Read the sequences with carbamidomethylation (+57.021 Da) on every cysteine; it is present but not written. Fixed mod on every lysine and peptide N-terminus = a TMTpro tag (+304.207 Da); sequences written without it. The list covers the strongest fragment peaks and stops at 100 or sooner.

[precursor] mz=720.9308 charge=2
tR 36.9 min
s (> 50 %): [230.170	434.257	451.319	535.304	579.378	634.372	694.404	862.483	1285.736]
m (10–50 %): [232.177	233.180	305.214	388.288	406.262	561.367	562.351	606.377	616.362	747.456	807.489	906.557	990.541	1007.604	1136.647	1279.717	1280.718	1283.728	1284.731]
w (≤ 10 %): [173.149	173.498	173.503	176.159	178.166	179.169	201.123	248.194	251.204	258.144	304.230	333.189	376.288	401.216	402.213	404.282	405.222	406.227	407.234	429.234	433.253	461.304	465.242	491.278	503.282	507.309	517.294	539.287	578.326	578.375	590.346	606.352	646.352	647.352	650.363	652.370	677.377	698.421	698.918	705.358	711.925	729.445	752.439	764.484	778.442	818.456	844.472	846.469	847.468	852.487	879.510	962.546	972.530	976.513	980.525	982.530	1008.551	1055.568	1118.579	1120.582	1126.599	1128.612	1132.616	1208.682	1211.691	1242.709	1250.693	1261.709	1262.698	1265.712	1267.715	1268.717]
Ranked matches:
1. ETVLDQK: 99%
Mods: only the fixed ones; Chemical formula: C51[13C]14H111N11[15N]4O20; Calculated monoisotopic mass: 1439.8481 Da; Precursor error: -0.7 ppm; Matched intensity: 61%; Bonds covered: 6 of 6; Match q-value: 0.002; Precursor neutral mass: 1439.847 Da; Stretches of unproven order: none
Ion assignments:
TV internal 201.123
cleaved tag 305.214
a1 406.262
TVLD internal 429.234
b1 434.257
y1 451.319
a2 507.309
b2-H2O 517.294
b2 535.304
y2-H2O 561.367
y2-NH3 562.351
y2 579.378
a3 606.377
b3-H2O 616.362
b3 634.372
y3-NH3 677.377
y3 694.404
precursor-H2O^2 711.925
b4-H2O 729.445
b4 747.456
y4 807.489
b5-H2O 844.472
b5 862.483
y5 906.557
a6 962.546
b6-H2O 972.530
b6 990.541
y6 1007.604

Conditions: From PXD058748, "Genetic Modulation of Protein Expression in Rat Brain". The analysed material came from Rattus norvegicus. Proteins were subjected to digestion with trypsin. For these measurements the instrument was Orbitrap Fusion and fragmentation was done by HCD.